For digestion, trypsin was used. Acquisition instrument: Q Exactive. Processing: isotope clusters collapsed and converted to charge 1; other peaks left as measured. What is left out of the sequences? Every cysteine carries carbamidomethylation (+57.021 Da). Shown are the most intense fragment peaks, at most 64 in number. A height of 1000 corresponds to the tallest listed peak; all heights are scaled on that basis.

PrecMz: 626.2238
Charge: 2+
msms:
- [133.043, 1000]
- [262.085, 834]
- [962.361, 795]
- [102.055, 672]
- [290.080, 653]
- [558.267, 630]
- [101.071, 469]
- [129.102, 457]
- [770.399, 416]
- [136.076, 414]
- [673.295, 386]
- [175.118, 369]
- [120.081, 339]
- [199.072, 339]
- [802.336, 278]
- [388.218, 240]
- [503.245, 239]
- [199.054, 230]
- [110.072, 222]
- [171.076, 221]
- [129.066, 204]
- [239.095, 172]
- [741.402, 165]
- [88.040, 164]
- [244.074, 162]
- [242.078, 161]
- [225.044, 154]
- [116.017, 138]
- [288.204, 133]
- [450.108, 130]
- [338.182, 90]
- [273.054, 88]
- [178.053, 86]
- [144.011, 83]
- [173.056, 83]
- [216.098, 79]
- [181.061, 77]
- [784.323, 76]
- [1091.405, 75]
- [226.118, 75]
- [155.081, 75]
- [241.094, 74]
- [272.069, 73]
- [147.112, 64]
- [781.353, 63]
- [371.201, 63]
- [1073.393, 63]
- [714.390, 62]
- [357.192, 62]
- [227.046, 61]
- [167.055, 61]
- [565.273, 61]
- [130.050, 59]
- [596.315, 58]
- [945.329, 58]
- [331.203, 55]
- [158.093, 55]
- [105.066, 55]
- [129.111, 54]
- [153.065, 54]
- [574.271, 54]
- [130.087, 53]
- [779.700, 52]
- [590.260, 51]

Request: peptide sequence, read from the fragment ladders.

Converting the precursor at m/z 626.2238 (2+) to neutral mass gives 1250.433 Da.

y series read C-terminus first; origin at water plus a proton (19.018):
y1 175.118: +156.100 = R
y2 338.182: +163.064 = Y
y4 558.267: +220.085 = possibly G + Y
y5 673.295: +115.028 = D
y6 802.336: +129.041 = E
y7 962.361: +160.025 = C(+57.02)
y8 1091.405: +129.044 = E
Delta (MH+ - last y): 160.04 = C(+57.02)

b-ion series, N-terminus onward, starting at 1.007 (a proton):
b2 290.080: +289.073 = possibly C(+57.02) + E
b3 450.108: +160.028 = C(+57.02)

Sequence with mass gaps: CECED[gap 220.085]YR.

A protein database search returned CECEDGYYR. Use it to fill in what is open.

GY accounts for the 220.085 gap (calc. 220.085).
Peptide mass: 1250.433 Da (calculated).

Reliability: confident
Annotation: 175.12 is y1+; 338.18 is y2+; 558.27 is y4+; 673.30 is y5+; 802.34 is y6+; 962.36 is y7+; 1091.41 is y8+; 290.08 is b2+; 450.11 is b3+; 158.09 is y1-NH3+; 784.32 is y6-H2O+; 1073.39 is y8-H2O+; 272.07 is b2-H2O+; 133.04 is a1+; 262.09 is a2+; 173.06 is internal DG; 88.04 is imm. D; 102.06 is imm. E; 136.08 is imm. Y